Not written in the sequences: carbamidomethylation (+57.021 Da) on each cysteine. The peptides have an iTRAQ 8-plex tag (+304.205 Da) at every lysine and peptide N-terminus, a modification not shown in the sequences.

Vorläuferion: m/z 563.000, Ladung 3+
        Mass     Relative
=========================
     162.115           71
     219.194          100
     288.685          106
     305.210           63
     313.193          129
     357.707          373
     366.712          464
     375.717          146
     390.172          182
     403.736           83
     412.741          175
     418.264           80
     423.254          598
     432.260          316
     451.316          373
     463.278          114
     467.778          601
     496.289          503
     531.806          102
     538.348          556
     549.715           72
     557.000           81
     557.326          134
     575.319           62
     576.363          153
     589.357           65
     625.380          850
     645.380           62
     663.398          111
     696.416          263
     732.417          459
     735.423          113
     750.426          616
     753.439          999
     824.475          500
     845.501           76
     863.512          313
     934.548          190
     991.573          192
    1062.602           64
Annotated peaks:
- 753.439: y5
- 625.380: y3
- 750.426: b5
- 538.348: y2
- 824.475: y6
- 732.417: b5-H2O
- 451.316: y1
- 863.512: b6
- 696.416: y4
- 991.573: b8
- 934.548: b7
- 412.741: y6 2+
- 576.363: b3
- 557.326: p-NH3 3+
- 313.193: y3 2+
- 463.278: b2
- 735.423: y5-H2O
- 663.398: b4
- 403.736: y6-H2O 2+
- 845.501: b6-H2O
- 1062.602: b9
- 305.210: whole tag
- 645.380: b4-H2O
Best candidate: SALSSIAGASSK (99%)
Modified residues: only the fixed ones
Elemental formula: C58[13C]14H127N19[15N]2O24
Calculated monoisotopic mass: 1685.9773 Da
Bonds covered: 10 of 11
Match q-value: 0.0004
From protein: Dynein intermediate chain (PTTT1_LOCUS25691, A0A8J9S7F1)
Protein's organism: Phaeodactylum tricornutum
Measured neutral mass: 1685.978 Da
Residues the ladder does not order: S1-A2

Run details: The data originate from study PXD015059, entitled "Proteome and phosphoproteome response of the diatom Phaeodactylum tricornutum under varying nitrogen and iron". The sample derives from Phaeodactylum tricornutum. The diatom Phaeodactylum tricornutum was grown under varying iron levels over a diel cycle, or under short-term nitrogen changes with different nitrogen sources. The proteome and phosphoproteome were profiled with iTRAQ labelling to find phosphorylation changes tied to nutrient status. Conditions of this sample: material: cells. Enzyme used for proteolysis: trypsin. Acquisition instrument: LTQ Orbitrap Velos.